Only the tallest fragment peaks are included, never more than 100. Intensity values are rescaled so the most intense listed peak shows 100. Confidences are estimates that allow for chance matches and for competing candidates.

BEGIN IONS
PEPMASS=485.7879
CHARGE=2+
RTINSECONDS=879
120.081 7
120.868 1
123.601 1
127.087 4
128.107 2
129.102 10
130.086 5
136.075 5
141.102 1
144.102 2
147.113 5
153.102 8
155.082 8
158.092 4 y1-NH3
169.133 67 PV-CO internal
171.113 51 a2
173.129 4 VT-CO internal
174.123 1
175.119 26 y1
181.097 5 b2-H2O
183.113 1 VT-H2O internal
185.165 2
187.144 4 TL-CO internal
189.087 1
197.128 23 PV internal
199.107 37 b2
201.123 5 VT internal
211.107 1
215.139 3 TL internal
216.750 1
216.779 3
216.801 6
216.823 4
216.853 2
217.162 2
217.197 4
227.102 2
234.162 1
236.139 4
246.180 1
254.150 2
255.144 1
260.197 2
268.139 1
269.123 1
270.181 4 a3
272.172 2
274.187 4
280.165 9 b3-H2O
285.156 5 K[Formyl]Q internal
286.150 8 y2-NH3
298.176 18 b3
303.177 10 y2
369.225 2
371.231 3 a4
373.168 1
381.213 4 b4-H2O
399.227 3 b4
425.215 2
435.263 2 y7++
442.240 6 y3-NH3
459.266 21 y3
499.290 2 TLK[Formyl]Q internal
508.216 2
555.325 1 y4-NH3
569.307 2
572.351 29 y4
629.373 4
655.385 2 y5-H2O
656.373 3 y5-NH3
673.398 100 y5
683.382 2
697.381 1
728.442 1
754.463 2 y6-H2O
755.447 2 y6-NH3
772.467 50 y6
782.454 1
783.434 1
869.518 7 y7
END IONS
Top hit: TPVTLK[Formyl]QR
How sure: 0.90
Not ruled out: none
PTMs: formylation on K6
Molecular formula: C42H75N13O13
Matched intensity: 80%
Cleavages seen: 7 of 7
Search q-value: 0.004
Protein match: Lamina-associated polypeptide 2, isoforms beta/delta/epsilon/gamma (Tmpo, Q61029)
Protein's organism: Mus musculus
Residues the ladder does not order: none

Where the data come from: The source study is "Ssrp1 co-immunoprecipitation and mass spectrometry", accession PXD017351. Biological source: Mus musculus. The study asks how the histone H2A/H2B chaperone FACT silences endogenous retroviruses in mouse embryonic stem cells. To find Ssrp1 interaction partners, HA-tagged Ssrp1 was immunoprecipitated from mouse embryonic stem cells and compared with cells expressing the HA tag alone. Sample conditions: strain: E14 embryonic stem cells; material: cells; treatment: control: 3HA tag only (empty pCAG-3HA); extract: anti-HA immunoprecipitation. The digesting enzyme was trypsin. Fragmentation was carried out by HCD, with Q Exactive as the instrument.